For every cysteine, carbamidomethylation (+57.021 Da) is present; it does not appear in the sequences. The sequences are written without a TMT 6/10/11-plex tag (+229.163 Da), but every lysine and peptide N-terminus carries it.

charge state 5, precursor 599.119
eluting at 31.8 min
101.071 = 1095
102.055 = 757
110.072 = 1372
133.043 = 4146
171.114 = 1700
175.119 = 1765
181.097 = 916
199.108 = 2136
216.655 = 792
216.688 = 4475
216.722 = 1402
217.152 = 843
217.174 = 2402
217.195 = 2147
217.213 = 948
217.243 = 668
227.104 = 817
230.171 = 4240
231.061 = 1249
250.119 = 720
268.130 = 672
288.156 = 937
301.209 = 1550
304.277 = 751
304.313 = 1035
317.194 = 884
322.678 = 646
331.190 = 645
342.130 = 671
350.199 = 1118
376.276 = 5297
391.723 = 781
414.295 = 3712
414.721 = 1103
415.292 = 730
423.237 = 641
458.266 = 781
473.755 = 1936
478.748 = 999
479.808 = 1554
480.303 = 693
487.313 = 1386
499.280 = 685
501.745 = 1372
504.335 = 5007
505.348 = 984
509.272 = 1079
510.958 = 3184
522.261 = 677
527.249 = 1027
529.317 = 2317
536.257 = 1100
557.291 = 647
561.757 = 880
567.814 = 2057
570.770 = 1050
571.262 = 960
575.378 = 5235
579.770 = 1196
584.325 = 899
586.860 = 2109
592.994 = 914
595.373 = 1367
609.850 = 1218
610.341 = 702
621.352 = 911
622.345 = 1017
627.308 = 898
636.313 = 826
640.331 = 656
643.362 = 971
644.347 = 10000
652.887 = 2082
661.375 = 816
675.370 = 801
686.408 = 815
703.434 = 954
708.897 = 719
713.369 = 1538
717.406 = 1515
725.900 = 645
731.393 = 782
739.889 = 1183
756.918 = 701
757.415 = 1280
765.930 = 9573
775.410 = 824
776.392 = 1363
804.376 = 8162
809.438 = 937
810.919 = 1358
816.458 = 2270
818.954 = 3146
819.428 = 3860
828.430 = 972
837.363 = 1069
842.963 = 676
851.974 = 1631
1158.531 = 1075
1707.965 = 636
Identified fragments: 376.276 (y1); 504.335 (y2); 575.378 (y3); 703.434 (y4); 595.373 (y6++); 652.887 (y7++); 717.406 (y8++); 765.930 (y9++); 510.958 (y9+++); 816.458 (y10++); 851.974 (y11++); 301.209 (b1); 414.295 (b2); 529.317 (b3); 644.347 (b4); 804.376 (b5); 487.313 (y2-NH3); 686.408 (y4-NH3); 586.860 (y6-NH3++); 708.897 (y8-NH3++); 756.918 (y9-H2O++); 757.415 (y9-NH3++); 842.963 (y11-H2O++); 1158.531 (b9-H2O); 171.114 (int(PT-CO)); 181.097 (int(PT-H2O)); 199.108 (int(PT)); 227.104 (int(PE)); 231.061 (int(N[+0.9840]D)); 288.156 (int(SSL)); 342.130 (int(PED)); 557.291 (int(PTSSLA)); 828.430 (int(PEDKE)); 101.071 (imm Q); 102.055 (imm E); 133.043 (imm C(cam)); 230.171 (cleaved tag)
Proposed sequence: AIN[+0.9840]DCPTSSLATPEDKEQAQK (confidence 99%)
Mods: deamidation on N3; Formula: C118[13C]12H214N29[15N]3O45S; Explained intensity: 56%; Neutral mass: 2990.559 Da; Order taken from the database: P6-L10, K16-E17

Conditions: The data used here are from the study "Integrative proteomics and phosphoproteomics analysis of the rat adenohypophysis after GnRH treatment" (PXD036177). organism=Rattus norvegicus. Adenohypophysis lysed in 8 M urea, reduced, alkylated, trypsin digested, TMT labelled, high-pH reverse-phase fractionated, IMAC phosphopeptide enrichment; EASY-nLC 1200 nanoLC coupled to Q Exactive HF-X, DDA, MaxQuant. Conditions of this sample: material: adenohypophysis; multiplexed conditions: negative control and GnRH (gonadorelin) treated. Cleavage enzyme: trypsin. Fragmentation method: HCD.